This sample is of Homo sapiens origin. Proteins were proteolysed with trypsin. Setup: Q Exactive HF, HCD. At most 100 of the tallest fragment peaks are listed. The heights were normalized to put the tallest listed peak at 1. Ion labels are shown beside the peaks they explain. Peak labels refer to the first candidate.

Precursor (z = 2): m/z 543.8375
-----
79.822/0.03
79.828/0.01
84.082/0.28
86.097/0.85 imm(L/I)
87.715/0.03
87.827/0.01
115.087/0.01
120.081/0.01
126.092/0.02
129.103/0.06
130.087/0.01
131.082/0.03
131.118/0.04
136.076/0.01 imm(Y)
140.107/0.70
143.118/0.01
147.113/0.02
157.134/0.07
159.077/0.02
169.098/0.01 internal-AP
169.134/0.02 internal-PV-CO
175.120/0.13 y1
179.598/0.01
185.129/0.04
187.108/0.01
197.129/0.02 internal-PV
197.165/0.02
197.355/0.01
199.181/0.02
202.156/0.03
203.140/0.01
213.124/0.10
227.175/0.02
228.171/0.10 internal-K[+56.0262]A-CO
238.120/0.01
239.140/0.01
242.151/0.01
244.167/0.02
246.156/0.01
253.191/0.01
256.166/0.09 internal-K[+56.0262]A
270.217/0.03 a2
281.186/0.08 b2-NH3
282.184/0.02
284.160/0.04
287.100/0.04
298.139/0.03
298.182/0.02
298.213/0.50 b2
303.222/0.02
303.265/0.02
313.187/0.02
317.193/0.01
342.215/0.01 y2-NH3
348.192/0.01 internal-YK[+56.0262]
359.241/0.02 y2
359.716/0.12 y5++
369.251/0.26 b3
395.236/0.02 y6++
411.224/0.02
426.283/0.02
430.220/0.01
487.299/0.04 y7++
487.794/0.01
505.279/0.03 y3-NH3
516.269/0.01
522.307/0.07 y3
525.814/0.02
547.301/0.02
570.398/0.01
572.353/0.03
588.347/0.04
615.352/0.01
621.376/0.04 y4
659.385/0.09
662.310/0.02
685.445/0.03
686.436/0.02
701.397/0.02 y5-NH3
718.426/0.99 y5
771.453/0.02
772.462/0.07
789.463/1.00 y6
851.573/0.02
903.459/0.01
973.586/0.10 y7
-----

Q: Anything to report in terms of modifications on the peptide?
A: Yes. What should be reported: propionylation on K2 and propionylation on K7.

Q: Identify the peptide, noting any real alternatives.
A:
* IK[+56.0262]APVYK[+56.0262]R [probable, 90%]

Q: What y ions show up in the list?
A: y1, y2, y3, y4, y5, y6 and y7.